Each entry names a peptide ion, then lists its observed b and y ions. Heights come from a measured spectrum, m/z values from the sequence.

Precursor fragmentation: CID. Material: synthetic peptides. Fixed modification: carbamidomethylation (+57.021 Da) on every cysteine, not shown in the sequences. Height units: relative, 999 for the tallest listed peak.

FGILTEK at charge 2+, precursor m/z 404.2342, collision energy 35
147.113	38	y1
205.097	459	b2
276.155	40	y2
302.189	69	y5^2+
318.181	348	b3
330.700	3	y6^2+
377.203	368	y3
431.265	69	b4
490.287	999	y4
532.313	16	b5
603.371	811	y5
660.393	725	y6
661.356	299	b6

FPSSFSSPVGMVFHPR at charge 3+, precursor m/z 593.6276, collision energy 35
175.119	13	y1
205.119	19	y3^2+
245.128	85	b2
272.172	181	y2
278.653	54	y4^2+
328.187	77	y5^2+
332.160	29	b3
393.708	32	y6^2+
409.231	195	y3
419.193	74	b4
422.218	156	y7^2+
471.753	13	y8^2+
520.279	181	y9^2+
556.299	533	y4
563.795	78	y10^2+
566.261	59	b5
607.311	204	y11^2+
653.293	17	b6
655.367	259	y5
680.845	263	y12^2+
724.361	250	y13^2+
740.325	118	b7
754.356	186	b14^2+
767.877	999	y14^2+
786.408	64	y6
802.882	5	b15^2+
816.404	135	y15^2+
837.378	6	b8
843.429	249	y7
936.446	52	b9
942.498	34	y8
993.468	153	b10
1039.551	39	y9
1124.508	123	b11
1126.583	37	y10
1213.615	4	y11
1223.577	38	b12
1360.683	2	y12
1370.645	15	b13
1507.704	1	b14

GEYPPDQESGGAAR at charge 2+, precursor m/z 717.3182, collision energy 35
246.156	3	y2
317.193	2	y3
324.159	1	y7^2+
350.135	8	b3
374.215	2	y4
388.188	1	y8^2+
431.236	6	y5
445.702	1	y9^2+
447.187	8	b4
494.228	5	y10^2+
518.268	13	y6
542.755	999	y11^2+
624.286	218	y12^2+
647.311	16	y7
659.267	7	b6
775.369	14	y8
787.326	10	b7
890.396	3	y9
916.368	9	b8
987.449	34	y10
1003.400	4	b9
1060.422	2	b10
1084.502	58	y11
1117.443	2	b11
1188.480	4	b12
1247.565	2	y12
1259.517	6	b13

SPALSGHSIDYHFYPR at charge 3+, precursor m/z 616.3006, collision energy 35
175.119	16	y1
185.092	41	b2
218.121	4	y3^2+
256.129	144	b3
272.172	60	y2
360.185	181	y5^2+
369.182	83	b8^2+
369.213	83	b4
435.235	176	y3
441.716	988	y6^2+
456.245	38	b5
483.238	42	b10^2+
499.230	77	y7^2+
513.267	71	b6
564.770	92	b11^2+
582.303	469	y4
599.288	386	y9^2+
633.299	136	b12^2+
650.326	41	b7
667.817	177	y10^2+
696.328	351	y11^2+
706.833	94	b13^2+
719.362	143	y5
737.358	67	b8
739.844	999	y12^2+
788.365	80	b14^2+
796.386	535	y13^2+
831.905	578	y14^2+
880.431	36	y15^2+
882.426	85	y6
965.469	474	b10
997.453	57	y7
1110.537	53	y8
1128.532	59	b11
1197.569	20	y9
1391.649	2	y11
1412.659	4	b13

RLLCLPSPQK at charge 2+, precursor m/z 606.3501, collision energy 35
270.192	17	b2
275.171	29	y2
335.200	4	y6^2+
372.224	383	y3
377.226	24	b6^2+
383.277	50	b3
415.215	8	y7^2+
420.742	25	b7^2+
459.256	88	y4
469.268	50	b8^2+
528.299	10	y9^2+
533.297	73	b9^2+
543.307	144	b4
556.309	242	y5
656.391	581	b5
669.393	57	y6
753.444	64	b6
829.424	35	y7
840.476	999	b7
937.529	18	b8
942.508	55	y8
1055.592	61	y9
1065.587	389	b9

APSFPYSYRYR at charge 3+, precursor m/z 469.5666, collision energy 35
169.097	70	b2
175.119	3	y1
247.645	1	y3^2+
256.129	9	b3
329.177	2	y4^2+
338.182	2	y2
372.693	2	y5^2+
403.198	20	b4
454.225	15	y6^2+
494.283	3	y3
500.250	1	b5
502.751	410	y7^2+
535.259	1	b9^2+
576.285	137	y8^2+
616.790	1	b10^2+
619.801	999	y9^2+
663.314	1	b6
668.328	124	y10^2+
744.379	1	y5
907.442	1	y6
1004.495	1	y7
1151.563	1	y8

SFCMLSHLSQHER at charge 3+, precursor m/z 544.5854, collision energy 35
175.119	4	y1
221.114	2	y3^2+
235.108	35	b2
285.143	5	y4^2+
304.162	12	y2
385.201	9	y6^2+
395.138	28	b3
432.181	3	b7^2+
441.220	21	y3
453.731	23	y7^2+
488.723	8	b8^2+
497.247	73	y8^2+
526.179	41	b4
532.239	11	b9^2+
553.789	41	y9^2+
569.279	28	y4
596.268	6	b10^2+
619.309	252	y10^2+
639.263	7	b5
656.311	31	y5
664.797	5	b11^2+
699.324	999	y11^2+
726.295	3	b6
729.319	17	b12^2+
769.395	12	y6
772.858	13	y12^2+
863.354	4	b7
906.454	3	y7
976.438	3	b8
993.486	4	y8
1063.470	2	b9
1106.570	1	y9
1191.529	2	b10